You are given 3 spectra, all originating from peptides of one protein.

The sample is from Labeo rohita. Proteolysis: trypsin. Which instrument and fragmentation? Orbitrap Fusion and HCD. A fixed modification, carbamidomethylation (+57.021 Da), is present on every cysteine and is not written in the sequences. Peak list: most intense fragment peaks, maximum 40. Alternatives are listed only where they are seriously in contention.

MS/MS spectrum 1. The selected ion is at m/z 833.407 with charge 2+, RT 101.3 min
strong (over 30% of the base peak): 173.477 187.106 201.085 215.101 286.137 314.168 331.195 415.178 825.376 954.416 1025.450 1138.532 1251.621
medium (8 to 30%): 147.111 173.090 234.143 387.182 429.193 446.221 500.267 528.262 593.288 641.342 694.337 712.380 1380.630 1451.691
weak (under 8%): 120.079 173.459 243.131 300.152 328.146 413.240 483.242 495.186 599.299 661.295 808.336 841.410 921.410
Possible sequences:
1. DVAELLAEMTFDPSK, probability 0.99
Interpreted peaks:
120.079  immonium F
147.111  y1
173.090  internal AE-CO
187.106  a2
201.085  internal AE
215.101  b2
234.143  y2
243.131  internal EL
286.137  b3
300.152  internal VAE
314.168  y3-NH3
331.195  y3
387.182  a4
415.178  b4
429.193  y4-NH3
446.221  y4
495.186  internal MTFD
500.267  a5
528.262  b5
593.288  y5
641.342  b6
694.337  y6
712.380  b7
825.376  y7
954.416  y8
1025.450  y9
1138.532  y10
1251.621  y11
1451.691  y13

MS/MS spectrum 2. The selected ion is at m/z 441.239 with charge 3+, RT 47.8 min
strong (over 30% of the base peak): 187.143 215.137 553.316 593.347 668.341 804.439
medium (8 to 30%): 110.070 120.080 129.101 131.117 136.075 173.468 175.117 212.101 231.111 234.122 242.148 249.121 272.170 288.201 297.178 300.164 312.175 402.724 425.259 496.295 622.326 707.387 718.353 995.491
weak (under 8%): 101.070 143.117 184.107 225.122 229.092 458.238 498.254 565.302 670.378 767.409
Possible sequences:
1. IQFEPNPAHIR, probability 0.99
Interpreted peaks:
101.070  immonium Q
110.070  immonium H
120.080  immonium F
175.117  y1
225.122  b2-NH3
242.148  b2
288.201  y2
297.178  y5^2
402.724  y7^2
425.259  y3
458.238  y8-H2O^2
496.295  y4
593.347  y5
707.387  y6
804.439  y7

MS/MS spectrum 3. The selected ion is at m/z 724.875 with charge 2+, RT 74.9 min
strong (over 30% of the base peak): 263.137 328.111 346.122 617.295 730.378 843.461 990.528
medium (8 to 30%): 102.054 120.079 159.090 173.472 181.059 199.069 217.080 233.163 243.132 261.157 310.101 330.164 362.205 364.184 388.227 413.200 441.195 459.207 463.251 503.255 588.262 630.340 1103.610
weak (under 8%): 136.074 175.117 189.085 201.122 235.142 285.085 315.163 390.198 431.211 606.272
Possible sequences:
1. ESELFILNDNVR, probability 0.99
Interpreted peaks:
102.054  a1
120.079  immonium F
175.117  y1
189.085  a2
199.069  b2-H2O
217.080  b2
233.163  internal LF-CO
243.132  internal EL
261.157  internal LF
328.111  b3-H2O
330.164  internal SEL
346.122  b3
388.227  y3
390.198  internal ELF
431.211  a4
441.195  b4-H2O
459.207  b4
503.255  y4
588.262  b5-H2O
606.272  b5
617.295  y5
730.378  y6
843.461  y7
990.528  y8
1103.610  y9

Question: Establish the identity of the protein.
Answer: Integrin alpha-1 (ROHU_024312, A0A498MJY7).

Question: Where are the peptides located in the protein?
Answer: DVAELLAEMTFDPSK (822-836), IQFEPNPAHIR (1087-1097), ESELFILNDNVR (1302-1313).

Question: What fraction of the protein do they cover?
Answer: 38 of 1378 residues (3%).